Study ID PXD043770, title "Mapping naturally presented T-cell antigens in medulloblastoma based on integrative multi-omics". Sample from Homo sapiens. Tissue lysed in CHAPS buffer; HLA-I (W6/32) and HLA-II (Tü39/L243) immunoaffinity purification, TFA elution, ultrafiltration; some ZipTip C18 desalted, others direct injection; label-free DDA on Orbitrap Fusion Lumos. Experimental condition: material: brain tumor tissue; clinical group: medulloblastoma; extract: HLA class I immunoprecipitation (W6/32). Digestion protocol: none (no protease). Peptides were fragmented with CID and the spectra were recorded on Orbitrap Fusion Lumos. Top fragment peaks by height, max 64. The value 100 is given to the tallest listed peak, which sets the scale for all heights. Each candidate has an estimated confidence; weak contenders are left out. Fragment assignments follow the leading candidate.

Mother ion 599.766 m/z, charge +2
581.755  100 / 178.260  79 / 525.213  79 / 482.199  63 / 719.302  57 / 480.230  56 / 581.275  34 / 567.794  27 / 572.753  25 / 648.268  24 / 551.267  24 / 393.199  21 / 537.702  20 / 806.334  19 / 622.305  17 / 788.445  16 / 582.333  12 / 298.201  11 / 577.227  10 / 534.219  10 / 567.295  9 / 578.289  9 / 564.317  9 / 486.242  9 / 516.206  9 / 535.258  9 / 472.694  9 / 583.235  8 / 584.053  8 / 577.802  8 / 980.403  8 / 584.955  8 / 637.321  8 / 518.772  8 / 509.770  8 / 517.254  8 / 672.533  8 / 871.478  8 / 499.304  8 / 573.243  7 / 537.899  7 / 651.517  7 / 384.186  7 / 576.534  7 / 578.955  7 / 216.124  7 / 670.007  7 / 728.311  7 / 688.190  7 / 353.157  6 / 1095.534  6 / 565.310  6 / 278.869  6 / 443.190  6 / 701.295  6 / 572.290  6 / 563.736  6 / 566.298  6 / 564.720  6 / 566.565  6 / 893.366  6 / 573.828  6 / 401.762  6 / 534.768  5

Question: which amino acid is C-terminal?
It is leucine or isoleucine (L/I).

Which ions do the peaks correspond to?
393.199	y4
480.230	y5
551.267	y6
622.305	y7
577.227	b5
648.268	b6
719.302	b7
806.334	b8
893.366	b9
980.403	b10
701.295	b7-H2O

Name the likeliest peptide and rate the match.
QEM[+15.9949]ATAASSSSL
Match confidence: confident

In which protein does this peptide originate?
Actin, cytoplasmic 2 (ACTG1, P63261), residues 225 to 236; number of other genes with the same peptide: 2.

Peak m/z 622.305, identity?
m/z 622.305 is identified as y7, representing the last 7 residues (AASSSSL), charge 1+.